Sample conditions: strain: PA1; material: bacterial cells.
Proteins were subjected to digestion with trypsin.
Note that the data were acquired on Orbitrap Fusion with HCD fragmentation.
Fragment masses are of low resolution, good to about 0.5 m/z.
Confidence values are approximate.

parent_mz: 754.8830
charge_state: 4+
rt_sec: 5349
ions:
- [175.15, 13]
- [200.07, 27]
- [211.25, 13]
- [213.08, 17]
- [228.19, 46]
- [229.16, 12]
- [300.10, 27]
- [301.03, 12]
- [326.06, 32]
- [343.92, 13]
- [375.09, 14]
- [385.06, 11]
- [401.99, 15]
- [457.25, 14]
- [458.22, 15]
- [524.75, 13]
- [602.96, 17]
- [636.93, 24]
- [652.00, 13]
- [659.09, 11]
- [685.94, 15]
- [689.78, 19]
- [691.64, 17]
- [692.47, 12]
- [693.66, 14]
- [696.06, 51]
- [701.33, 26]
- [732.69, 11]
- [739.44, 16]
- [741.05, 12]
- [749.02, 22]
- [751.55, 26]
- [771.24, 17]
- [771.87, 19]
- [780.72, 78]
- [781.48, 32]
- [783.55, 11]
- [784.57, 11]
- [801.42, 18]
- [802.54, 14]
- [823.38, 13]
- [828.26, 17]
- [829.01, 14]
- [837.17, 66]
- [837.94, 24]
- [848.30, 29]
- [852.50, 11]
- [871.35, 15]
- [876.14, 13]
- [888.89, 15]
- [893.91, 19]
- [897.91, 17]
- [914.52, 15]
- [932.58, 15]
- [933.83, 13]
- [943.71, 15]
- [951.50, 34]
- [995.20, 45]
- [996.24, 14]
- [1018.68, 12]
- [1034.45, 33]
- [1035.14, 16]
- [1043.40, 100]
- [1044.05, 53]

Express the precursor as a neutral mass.
3015.503 Da, calculated as (m/z − 1.00728) × 4.

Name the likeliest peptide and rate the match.
VQFTPDLMPSDILGTEILDEDAERRR (confidence 0.99)

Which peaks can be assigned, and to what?
1043.40	y18 2+ or b19 2+
780.72	y13 2+
837.17	y14 2+
696.06	y18 3+
228.19	b2
200.07	a2
636.93	y10 2+
801.42	b7
914.52	b8-H2O or y7-NH3
932.58	b8
458.22	b4-H2O
375.09	b3
175.15	y1

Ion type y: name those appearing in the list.
y1, y10, y13, y14 and y18.

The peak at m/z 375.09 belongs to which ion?
At m/z 375.09: b3, corresponding to the first 3 residues (VQF), charge 1+.